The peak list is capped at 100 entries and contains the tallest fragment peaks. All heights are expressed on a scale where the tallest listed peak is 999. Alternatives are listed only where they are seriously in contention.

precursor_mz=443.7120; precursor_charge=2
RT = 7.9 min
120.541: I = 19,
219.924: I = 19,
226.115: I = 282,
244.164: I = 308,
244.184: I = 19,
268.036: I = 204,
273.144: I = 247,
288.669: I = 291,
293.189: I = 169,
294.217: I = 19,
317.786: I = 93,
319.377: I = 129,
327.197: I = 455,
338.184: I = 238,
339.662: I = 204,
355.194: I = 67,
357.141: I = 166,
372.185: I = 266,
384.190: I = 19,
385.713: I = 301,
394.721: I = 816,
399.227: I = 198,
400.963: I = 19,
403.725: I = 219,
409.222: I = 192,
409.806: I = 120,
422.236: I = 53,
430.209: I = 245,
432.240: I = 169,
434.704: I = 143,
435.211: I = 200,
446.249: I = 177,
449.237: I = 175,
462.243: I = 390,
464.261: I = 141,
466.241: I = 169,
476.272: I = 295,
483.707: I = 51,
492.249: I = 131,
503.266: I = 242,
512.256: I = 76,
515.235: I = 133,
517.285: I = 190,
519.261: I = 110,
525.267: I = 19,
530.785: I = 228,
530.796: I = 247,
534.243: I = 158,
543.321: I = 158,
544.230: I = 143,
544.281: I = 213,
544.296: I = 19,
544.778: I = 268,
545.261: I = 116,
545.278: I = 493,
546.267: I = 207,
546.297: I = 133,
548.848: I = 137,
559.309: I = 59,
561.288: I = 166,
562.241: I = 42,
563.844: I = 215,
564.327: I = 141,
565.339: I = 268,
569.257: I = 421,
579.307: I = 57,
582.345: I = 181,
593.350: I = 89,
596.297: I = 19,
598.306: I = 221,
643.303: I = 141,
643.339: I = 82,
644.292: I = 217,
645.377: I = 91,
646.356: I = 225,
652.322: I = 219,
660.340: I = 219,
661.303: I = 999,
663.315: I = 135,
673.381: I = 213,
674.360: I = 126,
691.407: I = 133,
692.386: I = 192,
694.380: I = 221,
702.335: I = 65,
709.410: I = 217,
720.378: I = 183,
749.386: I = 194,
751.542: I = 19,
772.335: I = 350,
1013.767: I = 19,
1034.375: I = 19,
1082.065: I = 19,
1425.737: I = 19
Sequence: PQVHT[+79.9663]PK - fairly high, 95%
Molecular formula: C36H60N11O13P | Theoretical neutral mass: 885.4110 Da | Share of listed intensity explained: 28% | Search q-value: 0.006 | Protein: DNA replication licensing factor MCM3 (MCM3, P25205) | Residues: 718-724 | Protein's organism: Homo sapiens | Stretches of unproven order: P1-Q2, P6-K7
Ions assigned: y2 = 244.164, y4 = 562.241, y5 = 661.303, b2 = 226.115, b4 = 462.243, y3-H3PO4 = 327.197, y4-H3PO4 = 464.261, y4-H2O = 544.230, y6-NH3 = 772.335, b5-H3PO4 = 545.278, b5-H3PO4(2+) = 273.144, p-H3PO4(2+) = 394.721, p-H2O(2+) = 434.704

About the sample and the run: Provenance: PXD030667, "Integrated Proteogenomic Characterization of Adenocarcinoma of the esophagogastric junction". Sample origin: Homo sapiens. Cleavage enzyme: trypsin. Which instrument? autoflex.